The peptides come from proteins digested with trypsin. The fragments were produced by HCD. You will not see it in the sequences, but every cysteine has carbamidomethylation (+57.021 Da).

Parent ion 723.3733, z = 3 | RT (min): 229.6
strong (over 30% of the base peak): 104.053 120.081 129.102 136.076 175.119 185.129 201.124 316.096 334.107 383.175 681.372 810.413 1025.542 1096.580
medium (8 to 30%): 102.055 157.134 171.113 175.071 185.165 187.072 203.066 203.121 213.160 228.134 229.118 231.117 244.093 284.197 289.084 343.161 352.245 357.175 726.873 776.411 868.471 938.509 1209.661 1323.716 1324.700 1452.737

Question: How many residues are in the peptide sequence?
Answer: Residues: 19.

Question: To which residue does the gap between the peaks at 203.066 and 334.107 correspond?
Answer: The interval measures 131.041 and matches methionine (M), residue mass 131.040.

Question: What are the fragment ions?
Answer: 175.119 is y1, 681.372 is y5, 810.413 is y6, 938.509 is y7, 1025.542 is y8, 1096.580 is y9, 1209.661 is y10, 1323.716 is y11, 1452.737 is y12, 726.873 is y12++, 776.411 is y13++, 868.471 is y15++, 203.066 is b2, 334.107 is b3, 316.096 is b3-H2O, 175.071 is a2, 157.134 is AL-CO internal, 171.113 is VA internal, 185.129 is AL internal, 185.165 is LV-CO internal, 201.124 is VE-CO internal, 203.121 is MV-CO internal, 213.160 is LV internal, 228.134 is NL internal, 229.118 is VE internal, 231.117 is MV internal, 244.093 is EN internal, 284.197 is VAL internal, 343.161 is VEN internal, 357.175 is ENL internal, 102.055 is imm. E, 104.053 is imm. M, 120.081 is imm. F, 136.076 is imm. Y

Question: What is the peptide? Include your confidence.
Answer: N(+0.98)SMVALVENLASKEPFYVR
Probability: 99%
Runners-up: none

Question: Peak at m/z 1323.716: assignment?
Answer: m/z 1323.716, ion y11, the last 11 residues (NLASKEPFYVR), charge 1+.

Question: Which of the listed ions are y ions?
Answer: y1, y5, y6, y7, y8, y9, y10, y11, y12, y13 and y15.

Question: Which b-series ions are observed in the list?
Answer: b2 and b3.